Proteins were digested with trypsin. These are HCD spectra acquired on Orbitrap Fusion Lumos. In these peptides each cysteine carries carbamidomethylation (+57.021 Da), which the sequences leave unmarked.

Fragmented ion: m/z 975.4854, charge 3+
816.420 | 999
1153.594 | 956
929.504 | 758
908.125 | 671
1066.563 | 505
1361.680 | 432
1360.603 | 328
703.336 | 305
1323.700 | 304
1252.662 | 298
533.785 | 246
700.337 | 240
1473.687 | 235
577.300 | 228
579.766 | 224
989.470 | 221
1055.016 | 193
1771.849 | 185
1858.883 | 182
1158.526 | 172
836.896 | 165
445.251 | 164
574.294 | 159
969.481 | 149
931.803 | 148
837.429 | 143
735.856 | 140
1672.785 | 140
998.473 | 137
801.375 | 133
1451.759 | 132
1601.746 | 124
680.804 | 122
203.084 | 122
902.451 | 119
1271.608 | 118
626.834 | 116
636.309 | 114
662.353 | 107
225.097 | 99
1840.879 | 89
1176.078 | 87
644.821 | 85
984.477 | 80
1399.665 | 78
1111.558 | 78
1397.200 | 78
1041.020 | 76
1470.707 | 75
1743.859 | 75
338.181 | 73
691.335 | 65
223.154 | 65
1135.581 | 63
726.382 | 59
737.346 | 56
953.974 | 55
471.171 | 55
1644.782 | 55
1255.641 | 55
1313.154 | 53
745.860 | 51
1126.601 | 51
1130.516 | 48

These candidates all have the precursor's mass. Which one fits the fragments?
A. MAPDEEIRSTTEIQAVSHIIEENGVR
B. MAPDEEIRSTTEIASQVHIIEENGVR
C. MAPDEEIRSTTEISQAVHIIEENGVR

Option A, MAPDEEIRSTTEIQAVSHIIEENGVR. Compare the matched b and y ions: 36 for A, 25 for B and 25 for C.

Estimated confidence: almost certain, 99%
Fragment annotation: b(2) at 203.08; int SH at 225.10; int SHI at 338.18; y(4) at 445.25; int PDEE at 471.17; y(9)(2+) at 533.79; y(5) at 574.29; y(10)(2+) at 577.30; y(11)(2+) at 626.83; y(12)(2+) at 662.35; b(12)(2+) at 680.80; y(6) at 703.34; y(13)(2+) at 726.38; b(13)(2+) at 737.35; b(14)(2+) at 801.38; y(7) at 816.42; b(15)(2+) at 836.90; y(24)(3+) at 908.13; y(8) at 929.50; y(25)(3+) at 931.80; precursor-H2O(3+) at 969.48; b(18)-H2O(2+) at 989.47; b(18)(2+) at 998.47; b(19)(2+) at 1055.02; y(9) at 1066.56; b(20)(2+) at 1111.56; y(20)(2+) at 1126.60; b(10) at 1130.52; y(10)-H2O at 1135.58; y(10) at 1153.59; b(21)(2+) at 1176.08; y(11) at 1252.66; y(22)(2+) at 1255.64; y(23)(2+) at 1313.15; y(12) at 1323.70; b(12) at 1360.60; y(24)(2+) at 1361.68; y(25)(2+) at 1397.20; y(13) at 1451.76; b(13) at 1473.69; b(14) at 1601.75; a(15) at 1644.78; b(15) at 1672.79; a(16) at 1743.86; b(16) at 1771.85; b(17)-H2O at 1840.88; b(17) at 1858.88